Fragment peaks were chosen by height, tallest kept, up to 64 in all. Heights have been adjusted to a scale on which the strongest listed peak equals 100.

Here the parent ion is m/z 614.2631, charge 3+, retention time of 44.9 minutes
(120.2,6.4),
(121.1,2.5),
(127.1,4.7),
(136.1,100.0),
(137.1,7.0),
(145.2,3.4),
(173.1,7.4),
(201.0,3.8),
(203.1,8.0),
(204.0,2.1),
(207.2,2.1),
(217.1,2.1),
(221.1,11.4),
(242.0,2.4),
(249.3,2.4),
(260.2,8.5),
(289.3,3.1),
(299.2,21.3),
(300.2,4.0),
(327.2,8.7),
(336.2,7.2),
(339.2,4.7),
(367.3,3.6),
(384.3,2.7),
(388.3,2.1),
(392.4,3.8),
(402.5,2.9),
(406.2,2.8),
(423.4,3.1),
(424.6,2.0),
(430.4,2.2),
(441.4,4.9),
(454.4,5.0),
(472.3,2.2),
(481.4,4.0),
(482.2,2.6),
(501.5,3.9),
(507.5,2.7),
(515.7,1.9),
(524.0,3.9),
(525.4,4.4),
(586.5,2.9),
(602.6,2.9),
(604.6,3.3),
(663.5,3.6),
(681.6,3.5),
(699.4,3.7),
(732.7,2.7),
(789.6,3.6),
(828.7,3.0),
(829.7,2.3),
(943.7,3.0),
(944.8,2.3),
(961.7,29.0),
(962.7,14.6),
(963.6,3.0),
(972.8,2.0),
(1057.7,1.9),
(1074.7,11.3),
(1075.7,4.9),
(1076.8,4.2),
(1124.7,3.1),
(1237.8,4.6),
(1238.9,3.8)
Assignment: TAGHSASSFDIYYYGDS 0.99
Modifications: none; Molecular formula: C82H109N19O30; Calculated monoisotopic mass: 1839.7588 Da; Intensity explained: 57%; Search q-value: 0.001; Neutral mass: 1839.767 Da
Interpreted peaks:
ion	m/z
imm. Y	136.1
b10	961.7
b10 13C	962.7
y2	221.1
b11	1074.7
y3-H2O	260.2
imm. F	120.2
b5	454.4
b11 13C	1075.7
y4	441.4
b12	1237.8
b6	525.4
b10++	481.4
b12 13C	1238.9
b8	699.4
b4	367.3
a2	145.2
y4-H2O	423.4
b6-H2O	507.5

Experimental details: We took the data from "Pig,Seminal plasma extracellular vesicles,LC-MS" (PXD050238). Origin (species): Sus scrofa domesticus. Extracellular vesicles isolated from seminal plasma by differential ultracentrifugation and 0.22 µm filtration; lysed in 8 M urea, reduced, alkylated, trypsin-digested by FASP; C18 nano-LC with 12-step separation on Orbitrap Fusion, data-dependent MS/MS. Sample conditions: strain: Yorkshire; material: seminal plasma extracellular vesicles; extract: ultracentrifugation-isolated vesicles, urea lysis, FASP trypsin digest. Protease for the digest: trypsin. The measurements used Orbitrap Fusion as the mass spectrometer and HCD for fragmentation. Low-resolution MS/MS; allow 0.5 m/z on fragment masses.